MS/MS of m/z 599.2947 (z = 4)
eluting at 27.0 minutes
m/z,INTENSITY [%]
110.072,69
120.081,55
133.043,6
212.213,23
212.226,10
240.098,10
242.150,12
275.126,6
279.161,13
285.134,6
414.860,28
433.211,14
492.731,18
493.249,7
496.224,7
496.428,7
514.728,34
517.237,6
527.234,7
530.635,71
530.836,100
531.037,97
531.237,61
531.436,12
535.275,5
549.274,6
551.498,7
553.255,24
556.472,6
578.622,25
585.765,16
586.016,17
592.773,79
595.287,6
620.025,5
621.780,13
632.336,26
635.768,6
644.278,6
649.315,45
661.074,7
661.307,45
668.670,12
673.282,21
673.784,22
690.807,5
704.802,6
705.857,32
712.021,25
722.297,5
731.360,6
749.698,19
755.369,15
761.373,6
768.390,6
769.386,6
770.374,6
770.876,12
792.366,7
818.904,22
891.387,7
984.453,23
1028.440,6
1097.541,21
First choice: FNERNPPELIGVHC[Carbamidomethyl]THGFNR
Estimated confidence: very high
Elemental formula: C104H156N34O30S
Calculated monoisotopic mass: 2393.1447 Da
Precursor mass error: +2.1 ppm
Protein match: mRNA-capping enzyme (RNGTT, O60942)
Protein positions: 113-132
Order not shown by the fragments: N2-E3, R4-N5, G11-V12, T15-H16, G17-R20
Assigned peaks: H immonium (110.072), F immonium (120.081), C(cam) immonium (133.043), y11+++ (433.211), b8++ (492.731), y4 (493.249), y8++ (514.728), b9++ (549.274), y15+++ (578.622), y10++ (592.773), b5-NH3 (644.278), y11++ (649.315), b5 (661.307), y17+++ (668.670), y12++ (705.857), y6 (731.360), y19+++ (749.698), y13-H2O++ (761.373), y13++ (770.374), y14++ (818.904), y7 (891.387), b8 (984.453), y8 (1028.440), b9 (1097.541)

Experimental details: This sample is of Homo sapiens origin. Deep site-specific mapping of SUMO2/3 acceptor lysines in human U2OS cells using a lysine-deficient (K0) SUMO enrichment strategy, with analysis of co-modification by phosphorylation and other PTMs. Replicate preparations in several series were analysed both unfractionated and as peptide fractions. Sample conditions: strain: U2OS; material: cells; method: Q Exactive HF; fraction: F5. Cleaved with trypsin. The data were collected using HCD fragmentation.